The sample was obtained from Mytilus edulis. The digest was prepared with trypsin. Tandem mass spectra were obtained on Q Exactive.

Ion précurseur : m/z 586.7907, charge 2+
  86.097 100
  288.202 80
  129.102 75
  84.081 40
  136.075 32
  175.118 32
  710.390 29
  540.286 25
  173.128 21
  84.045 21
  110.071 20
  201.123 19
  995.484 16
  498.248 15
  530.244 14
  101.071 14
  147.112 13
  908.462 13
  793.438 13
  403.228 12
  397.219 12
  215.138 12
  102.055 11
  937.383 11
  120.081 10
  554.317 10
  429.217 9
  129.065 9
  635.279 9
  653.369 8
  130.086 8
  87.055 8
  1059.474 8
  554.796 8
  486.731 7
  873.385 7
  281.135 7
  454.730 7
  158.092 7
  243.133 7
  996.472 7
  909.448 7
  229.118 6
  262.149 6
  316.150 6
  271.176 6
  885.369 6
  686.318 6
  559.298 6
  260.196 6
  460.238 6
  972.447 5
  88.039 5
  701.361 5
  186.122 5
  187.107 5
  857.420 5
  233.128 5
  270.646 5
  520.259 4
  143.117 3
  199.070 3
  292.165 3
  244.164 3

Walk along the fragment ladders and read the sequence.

In neutral form, the 2+ precursor at m/z 586.7907 has a mass of 1171.567 Da.

Series: y; read from: C-terminus; start: water plus a proton (19.018):
y1 175.118: +156.100 = R
y2 288.202: +113.084 = L/I
y3 403.228: +115.026 = D
y4 540.286: +137.058 = H
y5 653.369: +113.083 = L/I
y6 710.390: +57.021 = G
y7 857.420: +147.030 = M(+15.99)
y8 972.447: +115.027 = D
y9 1059.474: +87.027 = S
Subtracting the last y ion from MH+: 113.10 = L/I

b ions: N-terminus first, starting mass one proton (1.007):
b2 201.123: +200.116 = a gap (could be L/I + S, or T + V, in either order)
b3 316.150: +115.027 = D
b 885.369: +569.219 = unidentified residues
MH+ - H2O - last b ion: 269.19 = a gap (could be L/I + R, in either order)

The peptide matched here is ISDM[Oxidation]GLHDLR; its mass is calculated as 1171.566 Da. These steps cannot tell L from I.

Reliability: 0.99
Assignments: 86.097 -> immonium L/I; 88.039 -> immonium D; 110.071 -> immonium H; 158.092 -> y1-NH3; 173.128 -> a2; 175.118 -> y1; 201.123 -> b2; 229.118 -> int. DL; 271.176 -> y2-NH3; 288.202 -> y2; 316.150 -> b3; 397.219 -> y7-CH4SO++; 403.228 -> y3; 429.217 -> y7++; 454.730 -> y8-CH4SO++; 486.731 -> y8++; 498.248 -> y9-CH4SO++; 530.244 -> y9++; 540.286 -> y4; 653.369 -> y5; 710.390 -> y6; 857.420 -> y7; 885.369 -> b8; 972.447 -> y8; 995.484 -> y9-CH4SO; 1059.474 -> y9